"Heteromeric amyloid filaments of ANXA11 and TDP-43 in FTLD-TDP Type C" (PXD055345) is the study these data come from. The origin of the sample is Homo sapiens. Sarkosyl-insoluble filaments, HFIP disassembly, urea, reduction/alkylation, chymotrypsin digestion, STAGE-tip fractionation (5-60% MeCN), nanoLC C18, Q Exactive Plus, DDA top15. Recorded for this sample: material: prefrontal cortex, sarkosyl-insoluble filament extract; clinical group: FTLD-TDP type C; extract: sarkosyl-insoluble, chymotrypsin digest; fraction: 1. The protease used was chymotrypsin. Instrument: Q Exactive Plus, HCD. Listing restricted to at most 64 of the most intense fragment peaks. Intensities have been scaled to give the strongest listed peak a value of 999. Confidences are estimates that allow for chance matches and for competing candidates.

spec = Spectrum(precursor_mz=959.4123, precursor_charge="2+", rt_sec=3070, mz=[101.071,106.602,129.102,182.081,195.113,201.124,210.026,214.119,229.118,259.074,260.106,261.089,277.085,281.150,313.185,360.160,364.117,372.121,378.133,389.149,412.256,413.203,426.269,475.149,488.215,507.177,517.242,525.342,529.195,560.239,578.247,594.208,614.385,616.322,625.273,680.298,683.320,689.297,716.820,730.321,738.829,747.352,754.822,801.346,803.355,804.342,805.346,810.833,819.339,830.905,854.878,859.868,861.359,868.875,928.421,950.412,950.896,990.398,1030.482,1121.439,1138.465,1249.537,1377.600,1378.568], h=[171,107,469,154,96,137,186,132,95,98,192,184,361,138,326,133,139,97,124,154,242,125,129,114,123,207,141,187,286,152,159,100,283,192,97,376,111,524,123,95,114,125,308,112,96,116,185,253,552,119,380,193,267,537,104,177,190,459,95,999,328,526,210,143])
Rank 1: STEEREEEMKQMEVY
Posterior probability: 0.99
Other contenders: none
PTMs: none | Calculated mass: 1916.8132 Da | Precursor mass error: -1.6 ppm | Matched intensity: 53% | Backbone bonds with an ion: 8 of 14 | Protein: ELKS/Rab6-interacting/CAST family member 1 (ERC1, Q8IUD2) | Position in protein: 415-429 | Observed mass: 1916.810 Da | Order not fixed by the main ion series: S1-E7
Assignments:
101.071: imm(Q)
182.081: y(1)
201.124: int. EV-CO
229.118: int. EV
260.106: int. QM
261.089: int. EM
281.150: y(2)
360.160: int. MEV
389.149: int. QME
488.215: int. QMEV
517.242: int. EMKQ
625.273: b(10) 2+
680.298: b(11)-H2O 2+
689.297: b(11) 2+
754.822: b(12) 2+
810.833: b(13)-NH3 2+
819.339: b(13) 2+
859.868: b(14)-H2O 2+
861.359: b(7)
868.875: b(14) 2+
928.421: y(7)
950.412: precursor-H2O 2+
950.896: precursor-NH3 2+
990.398: b(8)
1121.439: b(9)
1249.537: b(10)
1377.600: b(11)